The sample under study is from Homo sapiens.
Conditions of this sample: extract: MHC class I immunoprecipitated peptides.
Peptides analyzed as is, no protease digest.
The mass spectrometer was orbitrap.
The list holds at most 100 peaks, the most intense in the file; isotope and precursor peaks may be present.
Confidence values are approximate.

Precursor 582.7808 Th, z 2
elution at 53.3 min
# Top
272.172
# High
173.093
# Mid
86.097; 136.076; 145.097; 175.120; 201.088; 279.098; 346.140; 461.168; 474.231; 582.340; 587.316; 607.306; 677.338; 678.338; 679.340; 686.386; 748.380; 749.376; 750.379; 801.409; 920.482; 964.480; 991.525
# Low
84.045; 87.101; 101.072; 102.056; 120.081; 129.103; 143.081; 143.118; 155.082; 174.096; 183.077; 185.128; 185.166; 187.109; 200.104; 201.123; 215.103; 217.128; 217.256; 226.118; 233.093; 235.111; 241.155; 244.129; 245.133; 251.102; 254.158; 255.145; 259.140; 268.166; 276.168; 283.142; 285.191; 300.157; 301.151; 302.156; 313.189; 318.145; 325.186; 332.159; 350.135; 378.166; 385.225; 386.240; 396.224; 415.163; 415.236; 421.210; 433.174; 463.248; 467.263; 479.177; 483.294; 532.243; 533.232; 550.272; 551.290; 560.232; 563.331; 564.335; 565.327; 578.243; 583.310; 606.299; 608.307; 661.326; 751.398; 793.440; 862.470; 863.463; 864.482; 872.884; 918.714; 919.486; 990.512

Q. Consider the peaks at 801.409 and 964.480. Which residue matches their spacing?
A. The residue mass of tyrosine (Y) is 163.063, which matches the gap of 163.071.

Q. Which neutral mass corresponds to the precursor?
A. From (m/z − 1.00728) × 2 we get 1163.547 Da.

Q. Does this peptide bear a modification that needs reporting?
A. No.

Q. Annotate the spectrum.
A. 175.120 -> y1 +R, 272.172 -> y2 +P, 474.231 -> y4 +SD, 587.316 -> y5 +L, 686.386 -> y6 +V, 801.409 -> y7 +D, 964.480 -> y8 +Y, 201.088 -> b2 +EA, 479.177 -> b4 +YD, 578.243 -> b5 +V, 255.145 -> y2-NH3, 183.077 -> b2-H2O, 346.140 -> b3-H2O, 461.168 -> b4-H2O, 560.232 -> b5-H2O, 102.056 -> a1, 173.093 -> a2, 187.109 -> int. DV-CO, 201.123 -> int. LS, 215.103 -> int. DV, 251.102 -> int. YD-CO, 279.098 -> int. YD, 350.135 -> int. AYD, 378.166 -> int. YDV, 84.045 -> imm(E-H2O), 86.097 -> imm(L/I), 136.076 -> imm(Y), 87.101 -> imm(L/I) 13C, 174.096 -> a2 13C

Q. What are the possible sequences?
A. {"EAYDVLSDPR": "99%"}

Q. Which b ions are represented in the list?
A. b2, b4 and b5.

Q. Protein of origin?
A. DnaJ homolog subfamily B member 1 (DNAJB1, P25685), residues 50 to 59.

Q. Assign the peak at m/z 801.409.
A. m/z 801.409: y7, the last 7 residues (DVLSDPR), charge 1+.